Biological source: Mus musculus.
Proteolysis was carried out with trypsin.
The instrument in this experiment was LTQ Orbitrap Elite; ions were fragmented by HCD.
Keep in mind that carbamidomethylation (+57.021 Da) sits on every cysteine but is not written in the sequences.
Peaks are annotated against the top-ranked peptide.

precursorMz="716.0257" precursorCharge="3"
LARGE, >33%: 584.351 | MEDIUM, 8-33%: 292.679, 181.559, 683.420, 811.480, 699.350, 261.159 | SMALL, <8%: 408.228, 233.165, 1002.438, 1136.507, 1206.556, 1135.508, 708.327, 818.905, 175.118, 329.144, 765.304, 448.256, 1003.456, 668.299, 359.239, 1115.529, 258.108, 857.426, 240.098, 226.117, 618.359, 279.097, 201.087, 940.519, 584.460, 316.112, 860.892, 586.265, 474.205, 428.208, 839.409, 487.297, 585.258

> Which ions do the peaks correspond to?
584.351 (y5), 292.679 (y5(2+)), 683.420 (y6), 811.480 (y7), 699.350 (b5), 261.159 (b2), 408.228 (b3), 233.165 (a2), 1136.507 (b9 isotope), 1206.556 (b10), 1135.508 (b9), 175.118 (y1), 329.144 (AEQ internal), 1003.456 (b8-NH3), 359.239 (y3), 258.108 (EQ internal), 857.426 (b7), 240.098 (EQ-H2O internal), 226.117 (PQ internal), 279.097 (YD internal), 201.087 (AE internal), 940.519 (y8), 316.112 (DAE internal), 586.265 (FFYQ internal), 839.409 (b7-H2O), 487.297 (y4)

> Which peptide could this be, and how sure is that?
* IFFYQSAYDAEQVPQALR (confident, 99%)

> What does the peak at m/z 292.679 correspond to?
m/z 292.679 represents y5(2+), namely the last 5 residues (PQALR), charge 2+.

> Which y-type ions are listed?
y1, y3, y4, y5, y6, y7 and y8.

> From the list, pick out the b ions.
b2, b3, b5, b7, b9 and b10.